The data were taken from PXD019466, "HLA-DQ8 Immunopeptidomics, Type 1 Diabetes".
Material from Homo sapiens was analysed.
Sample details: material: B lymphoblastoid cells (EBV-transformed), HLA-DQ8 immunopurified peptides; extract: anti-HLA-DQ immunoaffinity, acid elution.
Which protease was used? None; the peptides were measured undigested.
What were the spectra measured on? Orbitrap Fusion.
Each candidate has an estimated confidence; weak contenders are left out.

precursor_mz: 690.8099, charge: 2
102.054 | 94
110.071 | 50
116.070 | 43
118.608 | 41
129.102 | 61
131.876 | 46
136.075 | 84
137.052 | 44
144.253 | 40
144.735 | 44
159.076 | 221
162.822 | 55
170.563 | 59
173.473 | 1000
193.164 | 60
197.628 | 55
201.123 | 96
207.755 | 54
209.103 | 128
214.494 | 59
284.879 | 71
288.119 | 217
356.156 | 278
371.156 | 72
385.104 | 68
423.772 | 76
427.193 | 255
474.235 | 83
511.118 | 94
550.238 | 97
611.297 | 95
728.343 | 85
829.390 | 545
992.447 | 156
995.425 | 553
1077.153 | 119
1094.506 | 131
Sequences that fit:
1. TGETYTCVVAHEA [0.99]
Monoisotopic mass: 1379.6027 Da
Intensity explained: 39%
Neutral mass: 1379.605 Da
Interpreted peaks:
102.054,imm. E
110.071,imm. H
136.075,imm. Y
159.076,b2
288.119,b3
356.156,y3
371.156,b4-H2O
427.193,y4
728.343,y7
829.390,y8
992.447,y9